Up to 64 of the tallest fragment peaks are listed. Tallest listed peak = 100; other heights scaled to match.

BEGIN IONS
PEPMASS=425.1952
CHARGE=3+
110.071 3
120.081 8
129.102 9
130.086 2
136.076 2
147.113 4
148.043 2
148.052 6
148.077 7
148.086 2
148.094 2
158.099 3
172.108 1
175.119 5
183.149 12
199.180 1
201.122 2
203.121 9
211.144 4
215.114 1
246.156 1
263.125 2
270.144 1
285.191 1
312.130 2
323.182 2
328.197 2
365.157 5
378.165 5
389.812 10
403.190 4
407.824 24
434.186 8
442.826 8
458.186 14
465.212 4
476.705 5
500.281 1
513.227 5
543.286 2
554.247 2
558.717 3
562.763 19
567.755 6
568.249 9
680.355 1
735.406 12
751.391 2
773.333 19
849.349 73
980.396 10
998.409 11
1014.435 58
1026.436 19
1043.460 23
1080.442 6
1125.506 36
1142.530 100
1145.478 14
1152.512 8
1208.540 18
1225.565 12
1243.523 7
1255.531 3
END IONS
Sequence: MVNHFIAEFK + a calcium ion in place of two protons (+37.947 Da) (site open) (good, 90%)
Protein: Heat shock cognate 71 kDa protein (HSPA8, P11142)
Species: Homo sapiens
Annotation:
H immonium	110.071
F immonium	120.081
y1-H2O	129.102
y1-NH3	130.086
y1	147.113
a2	203.121
y7++	465.212
y8-H2O++	513.227
y9-H2O++	562.763
b8	980.396
y8-NH3	1026.436
y8	1043.460
y9-NH3	1125.506
y9	1142.530

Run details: The sample was taken from Homo sapiens. Sample details: strain: Jurkat T cells with Raji B cells; material: cell lysate; extract: Strep-Tactin affinity purification of PD-1 complexes. Protease for the digest: trypsin. The instrument in this experiment was Orbitrap Fusion Lumos. Charge deconvolution was applied to those fragments whose charge was readable.